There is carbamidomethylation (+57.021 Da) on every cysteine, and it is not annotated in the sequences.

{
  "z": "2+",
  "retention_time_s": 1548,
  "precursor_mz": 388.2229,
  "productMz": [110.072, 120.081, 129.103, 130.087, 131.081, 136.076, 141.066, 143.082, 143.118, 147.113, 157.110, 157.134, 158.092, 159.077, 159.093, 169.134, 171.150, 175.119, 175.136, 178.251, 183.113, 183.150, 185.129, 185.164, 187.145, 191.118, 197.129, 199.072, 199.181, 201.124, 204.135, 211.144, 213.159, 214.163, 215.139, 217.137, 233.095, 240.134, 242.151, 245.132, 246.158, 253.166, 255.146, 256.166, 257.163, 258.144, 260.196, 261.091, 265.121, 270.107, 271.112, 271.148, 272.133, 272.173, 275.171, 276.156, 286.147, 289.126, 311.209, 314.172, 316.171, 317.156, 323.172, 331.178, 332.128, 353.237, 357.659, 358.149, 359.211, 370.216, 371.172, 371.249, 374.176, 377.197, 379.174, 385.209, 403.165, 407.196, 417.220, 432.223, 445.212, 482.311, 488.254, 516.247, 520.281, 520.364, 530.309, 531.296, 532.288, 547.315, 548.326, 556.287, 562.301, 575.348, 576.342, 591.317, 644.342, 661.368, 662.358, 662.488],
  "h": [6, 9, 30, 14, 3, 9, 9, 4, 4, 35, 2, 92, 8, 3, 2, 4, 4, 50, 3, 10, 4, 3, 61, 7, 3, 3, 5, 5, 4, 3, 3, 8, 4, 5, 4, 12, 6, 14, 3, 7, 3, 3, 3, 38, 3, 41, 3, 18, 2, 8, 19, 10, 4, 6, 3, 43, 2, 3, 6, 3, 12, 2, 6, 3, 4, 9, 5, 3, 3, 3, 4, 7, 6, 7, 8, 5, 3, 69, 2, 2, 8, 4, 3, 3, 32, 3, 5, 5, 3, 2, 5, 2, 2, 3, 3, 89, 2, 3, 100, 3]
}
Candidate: LAALMEK
Reliability: very high
Mods: none
Monoisotopic mass: 774.4310 Da
Precursor mass error: +0.4 ppm
Cleavages seen: 6 of 6
Precursor neutral mass: 774.431 Da
Residues whose order the peaks leave open: none
Peak annotations: 147.11 y(1), 276.16 y(2), 407.20 y(3), 520.28 y(4), 591.32 y(5), 662.36 y(6), 185.13 b(2), 256.17 b(3), 129.10 y(1)-H2O, 130.09 y(1)-NH3, 258.14 y(2)-H2O, 644.34 y(6)-H2O, 157.13 a(2), 143.08 AA internal, 217.14 LM-CO internal, 233.10 ME-CO internal, 245.13 LM internal, 261.09 ME internal, 316.17 ALM internal, 374.18 LME internal, 445.21 ALME internal

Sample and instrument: In terms of species, the sample is from Moorella thermoacetica ATCC 39073. Conditions of this sample: strain: ATCC 39073. Proteolysis: trypsin. MS instrument: Orbitrap Fusion Lumos | fragmentation: HCD.